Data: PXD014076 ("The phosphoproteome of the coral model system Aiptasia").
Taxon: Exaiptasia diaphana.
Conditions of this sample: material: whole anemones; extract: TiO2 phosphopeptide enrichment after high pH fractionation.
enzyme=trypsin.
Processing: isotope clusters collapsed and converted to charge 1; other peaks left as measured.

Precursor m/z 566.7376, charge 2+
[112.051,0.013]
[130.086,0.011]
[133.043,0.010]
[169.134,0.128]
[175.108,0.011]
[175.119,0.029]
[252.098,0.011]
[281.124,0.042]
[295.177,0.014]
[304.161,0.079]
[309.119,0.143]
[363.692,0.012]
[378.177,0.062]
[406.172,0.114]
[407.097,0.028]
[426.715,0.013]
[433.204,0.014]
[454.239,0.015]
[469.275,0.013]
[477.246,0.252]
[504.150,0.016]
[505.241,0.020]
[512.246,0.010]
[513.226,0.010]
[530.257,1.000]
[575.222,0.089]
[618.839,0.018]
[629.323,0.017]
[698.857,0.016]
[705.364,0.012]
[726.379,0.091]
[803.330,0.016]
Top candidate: [Gln->pyro-Glu]-QAS[Phospho]GPVPEER (confidence 0.99)
Formula: C44H70N13O20P
Calculated mass: 1131.4598 Da
Backbone bonds with an ion: 6 of 9
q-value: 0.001
Residues whose order the peaks leave open: Q1-G4
Marked peaks:
m/z 175.119: y1
m/z 252.098: b3-98
m/z 304.161: y2
m/z 309.119: b4-98
m/z 363.692: y6^2
m/z 406.172: b5-98
m/z 407.097: b4
m/z 426.715: y8-98^2
m/z 433.204: y3
m/z 504.150: b5
m/z 505.241: b6-98
m/z 512.246: y4-18
m/z 513.226: y4-17
m/z 530.257: y4
m/z 629.323: y5
m/z 726.379: y6